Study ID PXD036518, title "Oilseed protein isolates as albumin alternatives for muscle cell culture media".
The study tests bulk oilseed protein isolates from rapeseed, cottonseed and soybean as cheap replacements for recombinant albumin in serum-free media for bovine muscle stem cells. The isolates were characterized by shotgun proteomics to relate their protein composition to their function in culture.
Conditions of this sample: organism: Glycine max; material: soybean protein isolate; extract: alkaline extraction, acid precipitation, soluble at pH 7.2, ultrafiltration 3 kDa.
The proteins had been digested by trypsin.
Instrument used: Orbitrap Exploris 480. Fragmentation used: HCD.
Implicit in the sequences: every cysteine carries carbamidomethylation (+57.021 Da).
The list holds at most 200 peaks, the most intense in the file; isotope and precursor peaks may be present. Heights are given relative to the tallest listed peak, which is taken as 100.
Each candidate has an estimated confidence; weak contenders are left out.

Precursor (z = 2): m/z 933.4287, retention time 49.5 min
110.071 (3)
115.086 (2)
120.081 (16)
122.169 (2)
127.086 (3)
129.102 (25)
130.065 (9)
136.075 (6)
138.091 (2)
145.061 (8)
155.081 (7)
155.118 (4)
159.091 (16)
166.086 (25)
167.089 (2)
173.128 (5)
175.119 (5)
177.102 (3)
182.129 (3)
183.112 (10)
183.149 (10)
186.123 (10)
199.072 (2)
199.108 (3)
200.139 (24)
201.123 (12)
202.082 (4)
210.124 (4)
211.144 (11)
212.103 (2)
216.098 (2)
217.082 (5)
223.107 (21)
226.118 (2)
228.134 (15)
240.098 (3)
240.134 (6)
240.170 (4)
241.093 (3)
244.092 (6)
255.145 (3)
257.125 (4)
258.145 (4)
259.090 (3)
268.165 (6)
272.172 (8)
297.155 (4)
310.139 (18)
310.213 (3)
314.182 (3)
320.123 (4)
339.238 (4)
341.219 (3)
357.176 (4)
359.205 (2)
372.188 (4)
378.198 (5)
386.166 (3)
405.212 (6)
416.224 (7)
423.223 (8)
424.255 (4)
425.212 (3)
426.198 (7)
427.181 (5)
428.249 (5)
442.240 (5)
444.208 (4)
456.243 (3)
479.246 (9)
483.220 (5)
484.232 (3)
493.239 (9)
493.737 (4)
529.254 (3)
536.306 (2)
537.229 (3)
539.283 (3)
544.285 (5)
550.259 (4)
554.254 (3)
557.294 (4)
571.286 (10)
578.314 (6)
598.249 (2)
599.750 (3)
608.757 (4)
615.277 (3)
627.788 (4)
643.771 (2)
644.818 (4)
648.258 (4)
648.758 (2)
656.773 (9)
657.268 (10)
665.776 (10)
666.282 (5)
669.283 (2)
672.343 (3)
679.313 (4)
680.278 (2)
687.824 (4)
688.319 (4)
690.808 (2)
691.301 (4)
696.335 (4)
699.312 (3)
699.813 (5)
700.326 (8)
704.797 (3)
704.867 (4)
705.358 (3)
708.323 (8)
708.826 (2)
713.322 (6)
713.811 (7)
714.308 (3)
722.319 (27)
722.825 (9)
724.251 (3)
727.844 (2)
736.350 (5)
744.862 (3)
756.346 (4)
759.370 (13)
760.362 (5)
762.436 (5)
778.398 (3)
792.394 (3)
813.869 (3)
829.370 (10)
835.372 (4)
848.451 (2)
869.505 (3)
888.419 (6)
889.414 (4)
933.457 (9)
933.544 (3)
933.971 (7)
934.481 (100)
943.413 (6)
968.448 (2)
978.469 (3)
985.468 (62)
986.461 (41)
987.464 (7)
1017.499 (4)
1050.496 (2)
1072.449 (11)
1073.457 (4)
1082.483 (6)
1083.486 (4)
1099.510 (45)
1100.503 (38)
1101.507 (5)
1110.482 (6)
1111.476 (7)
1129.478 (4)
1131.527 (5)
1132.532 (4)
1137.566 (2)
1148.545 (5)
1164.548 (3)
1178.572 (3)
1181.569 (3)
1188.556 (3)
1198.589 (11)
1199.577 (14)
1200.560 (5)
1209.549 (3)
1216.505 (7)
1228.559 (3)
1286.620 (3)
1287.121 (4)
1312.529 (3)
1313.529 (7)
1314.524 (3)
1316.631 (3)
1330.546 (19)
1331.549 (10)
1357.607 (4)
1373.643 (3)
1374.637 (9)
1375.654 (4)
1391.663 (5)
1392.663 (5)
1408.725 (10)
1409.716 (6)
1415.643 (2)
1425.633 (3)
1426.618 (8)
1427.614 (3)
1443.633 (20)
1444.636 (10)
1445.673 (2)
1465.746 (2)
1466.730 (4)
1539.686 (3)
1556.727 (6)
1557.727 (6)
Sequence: GKQQEEENEGSNILSGF
Confidence in the match: firm, 99%
Modified residues: none; Monoisotopic mass: 1864.8439 Da; Precursor error: -0.6 ppm; Explained intensity: 29%; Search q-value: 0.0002; From protein: Glycinin G2 (GY2, P04405); Taxon: Glycine max; Measured neutral mass: 1864.843 Da
Matched peaks: 120.081 = imm. F, 166.086 = y1, 167.089 = y1 13C, 186.123 = b2, 223.107 = y2, 240.134 = int. LSG-H2O, 258.145 = int. LSG, 297.155 = b3-NH3, 310.139 = y3, 314.182 = b3, 341.219 = int. NIL, 372.188 = int. GSNI, 386.166 = int. QQE, 405.212 = y4-H2O, 423.223 = y4, 425.212 = b4-NH3, 428.249 = int. SNIL, 442.240 = b4, 536.306 = y5, 554.254 = b5-NH3, 571.286 = b5, 599.750 = b11-H2O 2+, 608.757 = b11 2+, 656.773 = b12-H2O 2+, 657.268 = b12-NH3 2+, 665.776 = b12 2+, 666.282 = b12 2+ 13C, 700.326 = b6, 713.322 = b13-H2O 2+, 713.811 = b13-NH3 2+, 714.308 = b13-NH3 2+ 13C, 722.319 = b13 2+, 722.825 = b13 2+ 13C, 813.869 = b15-NH3 2+, 829.370 = b7, 943.413 = b8, 1072.449 = b9, 1073.457 = b9 13C, 1129.478 = b10, 1216.505 = b11, 1312.529 = b12-H2O, 1313.529 = b12-NH3, 1314.524 = b12-NH3 13C, 1330.546 = b12, 1331.549 = b12 13C, 1415.643 = a13, 1425.633 = b13-H2O, 1426.618 = b13-NH3, 1427.614 = b13-NH3 13C, 1443.633 = b13, 1444.636 = b13 13C, 1539.686 = b14-NH3, 1556.727 = b14, 1557.727 = b14 13C